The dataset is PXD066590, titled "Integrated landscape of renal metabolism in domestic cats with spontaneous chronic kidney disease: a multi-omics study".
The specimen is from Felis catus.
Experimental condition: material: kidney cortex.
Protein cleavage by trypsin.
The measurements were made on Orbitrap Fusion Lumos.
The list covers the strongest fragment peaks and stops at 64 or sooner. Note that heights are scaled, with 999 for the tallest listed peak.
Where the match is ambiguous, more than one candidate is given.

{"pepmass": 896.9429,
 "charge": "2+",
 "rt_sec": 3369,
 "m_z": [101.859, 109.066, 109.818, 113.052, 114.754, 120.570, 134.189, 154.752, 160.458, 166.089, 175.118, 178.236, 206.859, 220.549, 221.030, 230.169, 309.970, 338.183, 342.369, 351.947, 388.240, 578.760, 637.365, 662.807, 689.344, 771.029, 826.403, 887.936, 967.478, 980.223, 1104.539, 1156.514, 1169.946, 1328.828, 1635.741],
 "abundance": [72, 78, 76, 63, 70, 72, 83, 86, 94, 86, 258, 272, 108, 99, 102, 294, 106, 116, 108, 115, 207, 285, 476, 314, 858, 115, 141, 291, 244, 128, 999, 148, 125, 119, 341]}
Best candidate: (tmt)-GTWDHGASDVSLYR
How sure: very likely
Formula: C76[13C]4H118N21[15N]O25 | Bond coverage: 6 of 13 | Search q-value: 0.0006 | Taxon: Felis catus | Residues whose order the peaks leave open: G1-T2, W3-D4, G6-D9, V10-L12
Fragment ions: {"y(1)": 175.118, "intact tag": 230.169, "y(2)": 338.183, "b(2)": 388.240, "b(9)(2+)": 578.760, "y(5)": 637.365, "b(11)-18(2+)": 662.807, "b(4)": 689.344, "b(5)": 826.403, "parent-18(2+)": 887.936, "y(9)": 967.478, "y(10)": 1104.539, "b(9)": 1156.514}